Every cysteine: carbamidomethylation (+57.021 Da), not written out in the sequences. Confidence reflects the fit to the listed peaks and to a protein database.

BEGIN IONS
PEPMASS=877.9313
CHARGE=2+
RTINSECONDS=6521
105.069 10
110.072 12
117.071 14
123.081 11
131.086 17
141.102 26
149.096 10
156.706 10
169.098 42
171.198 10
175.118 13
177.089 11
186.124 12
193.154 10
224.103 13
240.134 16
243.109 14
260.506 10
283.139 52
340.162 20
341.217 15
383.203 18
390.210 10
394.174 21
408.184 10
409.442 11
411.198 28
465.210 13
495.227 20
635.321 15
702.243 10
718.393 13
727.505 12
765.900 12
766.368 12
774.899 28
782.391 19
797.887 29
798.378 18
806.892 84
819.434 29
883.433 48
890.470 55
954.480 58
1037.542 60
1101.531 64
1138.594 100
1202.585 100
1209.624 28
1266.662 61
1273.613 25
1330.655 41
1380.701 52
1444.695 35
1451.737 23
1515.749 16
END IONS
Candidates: {"AAPANGATFATFELAM[Oxidation]R": "99%"}
Mods: oxidation on M16 | Chemical formula: C77H119N21O24S | Calculated monoisotopic mass: 1753.8458 Da | Intensity explained: 65% | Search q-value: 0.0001 | Taxon: Saccharomyces cerevisiae | Order not shown by the fragments: E13-M16
Matched peaks: 175.118 = y1, 240.134 = b3, 243.109 = internal ANG, 283.139 = internal PAN, 340.162 = internal PANG, 408.184 = b5-NH3, 411.198 = internal PANGA, 465.210 = b6-NH3, 635.321 = y5, 782.391 = y6, 797.887 = y15-H2O^2, 798.378 = y15-NH3^2, 806.892 = y15^2, 819.434 = y7-CH4SO, 883.433 = y7, 890.470 = y8-CH4SO, 954.480 = y8, 1037.542 = y9-CH4SO, 1101.531 = y9, 1138.594 = y10-CH4SO, 1202.585 = y10, 1209.624 = y11-CH4SO, 1273.613 = y11, 1330.655 = y12, 1444.695 = y13, 1515.749 = y14

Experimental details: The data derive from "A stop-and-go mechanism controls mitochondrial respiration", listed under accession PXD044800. The sample under study is from Saccharomyces cerevisiae. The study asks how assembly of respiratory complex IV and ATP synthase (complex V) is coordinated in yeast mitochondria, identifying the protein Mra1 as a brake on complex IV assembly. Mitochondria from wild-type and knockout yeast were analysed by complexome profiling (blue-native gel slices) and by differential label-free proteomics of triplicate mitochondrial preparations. Sample conditions: material: mitochondria. Proteolysis was carried out with trypsin. Instrument: Orbitrap Exploris 480.